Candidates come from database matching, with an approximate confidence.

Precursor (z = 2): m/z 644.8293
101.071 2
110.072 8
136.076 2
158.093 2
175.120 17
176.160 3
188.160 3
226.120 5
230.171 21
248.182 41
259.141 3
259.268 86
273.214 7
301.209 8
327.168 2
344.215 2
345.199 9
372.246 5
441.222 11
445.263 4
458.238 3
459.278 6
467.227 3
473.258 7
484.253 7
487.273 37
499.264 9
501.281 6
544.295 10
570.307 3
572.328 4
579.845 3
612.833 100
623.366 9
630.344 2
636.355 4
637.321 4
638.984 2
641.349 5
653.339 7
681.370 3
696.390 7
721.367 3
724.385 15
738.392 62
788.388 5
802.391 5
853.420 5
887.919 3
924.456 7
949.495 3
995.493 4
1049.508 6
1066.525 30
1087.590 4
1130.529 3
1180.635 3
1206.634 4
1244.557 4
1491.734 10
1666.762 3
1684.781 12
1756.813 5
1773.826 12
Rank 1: [TMT6plex]-AADGPM[Oxidation]PQTR
Match confidence: confident, 99%
Also possible: none in contention
Elemental formula: C50[13C]4H90N15[15N]O18S
Calculated monoisotopic mass: 1287.6444 Da
Error: -0.3 ppm
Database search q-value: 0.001
Source protein: Elongation factor Tu (tuf, P33166)
Termini: one end was not made by the enzyme
Annotation:
- 175.12: y1
- 501.28: y4
- 802.39: y7
- 301.21: b1
- 372.25: b2
- 487.27: b3
- 544.30: b4
- 641.35: b5
- 788.39: b6
- 158.09: y1-NH3
- 259.14: y2-NH3
- 484.25: y4-NH3
- 681.37: y6-CH4SO
- 738.39: y7-CH4SO
- 853.42: y8-CH4SO
- 924.46: y9-CH4SO
- 724.39: b6-CH4SO
- 949.50: b8-CH4SO
- 995.49: b8-H2O
- 273.21: a1
- 459.28: a3
- 612.83: precursor-CH4SO++
- 101.07: imm Q
- 230.17: tag ion

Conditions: Organism(s): Bacillus subtilis PY79. The sample: strain: PY79; material: mature spores; extract: high pH reversed-phase peptide fraction; fraction: 1. Cleaved with trypsin. Tandem mass spectra were obtained on Orbitrap Fusion.